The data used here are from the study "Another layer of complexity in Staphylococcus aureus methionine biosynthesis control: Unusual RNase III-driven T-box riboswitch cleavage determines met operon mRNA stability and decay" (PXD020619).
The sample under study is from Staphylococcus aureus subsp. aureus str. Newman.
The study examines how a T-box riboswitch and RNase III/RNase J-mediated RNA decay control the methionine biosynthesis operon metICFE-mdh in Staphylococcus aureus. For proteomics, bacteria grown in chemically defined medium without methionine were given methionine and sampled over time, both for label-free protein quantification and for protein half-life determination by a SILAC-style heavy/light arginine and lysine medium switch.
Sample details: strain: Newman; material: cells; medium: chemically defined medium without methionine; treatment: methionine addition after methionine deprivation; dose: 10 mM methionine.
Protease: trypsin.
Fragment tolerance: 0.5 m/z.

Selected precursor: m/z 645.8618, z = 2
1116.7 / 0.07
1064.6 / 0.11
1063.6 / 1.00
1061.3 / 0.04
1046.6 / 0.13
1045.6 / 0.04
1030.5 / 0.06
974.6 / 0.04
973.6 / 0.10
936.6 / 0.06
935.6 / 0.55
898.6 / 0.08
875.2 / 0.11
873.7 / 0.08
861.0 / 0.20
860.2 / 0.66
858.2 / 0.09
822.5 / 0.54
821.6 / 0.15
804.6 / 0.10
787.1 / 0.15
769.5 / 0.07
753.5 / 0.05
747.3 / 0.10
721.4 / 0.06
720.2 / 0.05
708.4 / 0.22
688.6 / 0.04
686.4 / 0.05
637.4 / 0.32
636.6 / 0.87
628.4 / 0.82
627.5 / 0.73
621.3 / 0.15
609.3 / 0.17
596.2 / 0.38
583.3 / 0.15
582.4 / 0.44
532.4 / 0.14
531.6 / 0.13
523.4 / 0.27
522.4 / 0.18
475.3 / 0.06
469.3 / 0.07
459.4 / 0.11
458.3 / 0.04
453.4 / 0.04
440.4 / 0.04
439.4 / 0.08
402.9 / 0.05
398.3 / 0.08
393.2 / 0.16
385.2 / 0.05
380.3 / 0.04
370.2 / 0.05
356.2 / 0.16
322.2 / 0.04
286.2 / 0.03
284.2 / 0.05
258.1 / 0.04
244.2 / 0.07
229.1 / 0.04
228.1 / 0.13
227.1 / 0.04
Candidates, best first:
- VKQLNSVEAFR (0.99)
Molecular formula: C57H95N17O17 | Monoisotopic mass: 1289.7092 Da | Cleavages seen: 10 of 10 | Protein match: Thioredoxin domain-containing protein (NWMN_2435, A0A0H3KF56) | Residues: 2-12 | Neutral mass: 1289.709 Da
Ion assignments: b2+ (228.1), y2+ (322.2), b3+ (356.2), y3+ (393.2), y8-H2O++ (459.4), b4+ (469.3), y4+ (522.4), y9-H2O++ (523.4), y9++ (532.4), y10++ (596.2), y5+ (621.3), parent-H2O++ (636.6), y6+ (708.4), b7+ (769.5), y7+ (822.5), b8+ (898.6), y8+ (935.6), y8+ 13C (936.6), y9-H2O+ (1045.6), y9-NH3+ (1046.6), y9+ (1063.6), y9+ 13C (1064.6), b10+ (1116.7)